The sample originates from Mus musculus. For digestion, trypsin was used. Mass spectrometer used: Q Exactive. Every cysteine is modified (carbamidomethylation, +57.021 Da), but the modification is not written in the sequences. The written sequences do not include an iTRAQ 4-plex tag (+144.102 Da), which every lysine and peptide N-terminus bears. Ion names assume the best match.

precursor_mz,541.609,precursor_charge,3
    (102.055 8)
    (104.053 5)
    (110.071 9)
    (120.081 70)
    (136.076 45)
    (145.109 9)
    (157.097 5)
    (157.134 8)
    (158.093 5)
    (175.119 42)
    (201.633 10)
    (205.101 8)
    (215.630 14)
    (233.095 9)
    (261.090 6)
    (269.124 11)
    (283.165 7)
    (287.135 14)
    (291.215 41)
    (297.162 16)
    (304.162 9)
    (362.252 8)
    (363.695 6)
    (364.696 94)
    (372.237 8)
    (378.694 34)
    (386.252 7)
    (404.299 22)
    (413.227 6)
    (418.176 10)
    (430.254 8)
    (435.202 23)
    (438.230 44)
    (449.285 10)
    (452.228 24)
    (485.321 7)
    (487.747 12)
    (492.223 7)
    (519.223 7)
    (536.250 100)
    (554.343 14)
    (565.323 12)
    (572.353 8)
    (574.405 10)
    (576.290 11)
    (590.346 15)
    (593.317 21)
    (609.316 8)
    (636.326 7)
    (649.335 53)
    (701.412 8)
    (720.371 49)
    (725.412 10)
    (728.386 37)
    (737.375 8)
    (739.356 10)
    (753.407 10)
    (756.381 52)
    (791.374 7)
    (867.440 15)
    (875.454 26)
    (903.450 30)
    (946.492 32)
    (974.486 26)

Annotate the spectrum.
{"175.119": "y1", "304.162": "y2", "435.202": "y3", "536.250": "y4", "649.335": "y5", "720.371": "y6", "867.440": "y7", "430.254": "b2", "215.630": "b2++", "593.317": "b3", "297.162": "b3++", "756.381": "b4", "378.694": "b4++", "903.450": "b5", "452.228": "b5++", "974.486": "b6", "487.747": "b6++", "158.093": "y1-NH3", "287.135": "y2-NH3", "418.176": "y3-NH3", "519.223": "y4-NH3", "413.227": "b2-NH3", "576.290": "b3-NH3", "739.356": "b4-NH3", "565.323": "a3", "728.386": "a4", "875.454": "a5", "946.492": "a6", "205.101": "internal TM-CO", "233.095": "internal TM", "261.090": "internal ME", "102.055": "imm E", "104.053": "imm M", "120.081": "imm F", "136.076": "imm Y", "145.109": "cleaved tag"}

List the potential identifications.
REYYFAITMER
Probability: 0.99

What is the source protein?
Succinate--CoA ligase [ADP-forming] subunit beta, mitochondrial (Sucla2, Q9Z2I9), residues 165 to 175.

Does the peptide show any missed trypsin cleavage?
1 (after R1).

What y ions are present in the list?
y1, y2, y3, y4, y5, y6 and y7.